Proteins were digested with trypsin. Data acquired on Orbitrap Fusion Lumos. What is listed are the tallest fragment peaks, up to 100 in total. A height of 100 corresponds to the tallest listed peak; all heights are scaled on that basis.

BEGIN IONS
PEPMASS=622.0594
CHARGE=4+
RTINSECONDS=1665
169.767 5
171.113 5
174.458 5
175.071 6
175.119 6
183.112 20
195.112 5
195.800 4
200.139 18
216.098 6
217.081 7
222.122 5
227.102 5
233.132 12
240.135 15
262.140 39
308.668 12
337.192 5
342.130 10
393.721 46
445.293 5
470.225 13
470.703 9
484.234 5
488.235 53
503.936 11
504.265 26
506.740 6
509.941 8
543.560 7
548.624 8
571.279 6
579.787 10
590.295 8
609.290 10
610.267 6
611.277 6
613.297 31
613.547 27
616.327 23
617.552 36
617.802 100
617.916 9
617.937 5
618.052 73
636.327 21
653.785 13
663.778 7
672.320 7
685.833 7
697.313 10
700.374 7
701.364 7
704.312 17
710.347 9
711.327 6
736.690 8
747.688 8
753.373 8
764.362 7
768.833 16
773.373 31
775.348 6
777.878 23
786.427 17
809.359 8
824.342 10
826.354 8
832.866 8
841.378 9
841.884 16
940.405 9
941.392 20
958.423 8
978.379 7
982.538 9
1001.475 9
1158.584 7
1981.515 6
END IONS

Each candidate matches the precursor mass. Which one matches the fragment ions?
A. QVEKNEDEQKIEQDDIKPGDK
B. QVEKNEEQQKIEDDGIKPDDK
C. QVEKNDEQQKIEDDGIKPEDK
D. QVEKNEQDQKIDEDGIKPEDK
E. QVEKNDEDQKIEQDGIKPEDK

E, namely QVEKNDEDQKIEQDGIKPEDK.

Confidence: very high
Assignments:
  171.113 internal-GI
  200.139 a2
  227.102 internal-PE
  262.140 y2
  308.668 y5++
  342.130 internal-PED
  393.721 y7++
  470.225 y4-H2O
  470.703 b8-H2O++
  488.235 y4
  509.941 y13+++
  571.279 y10-NH3++
  579.787 y10++
  616.327 y5
  617.552 precursor-H2O++++
  617.802 precursor-NH3++++
  618.052 precursor-NH3++++ M+1
  636.327 y11++
  697.313 b6-NH3
  700.374 y12++
  710.347 y18+++
  753.373 y19+++
  786.427 y7
  826.354 b7-NH3
  841.378 b14-H2O++
  841.884 b14-NH3++
  940.405 b8-H2O
  941.392 b8-NH3
  958.423 b8
  1158.584 y10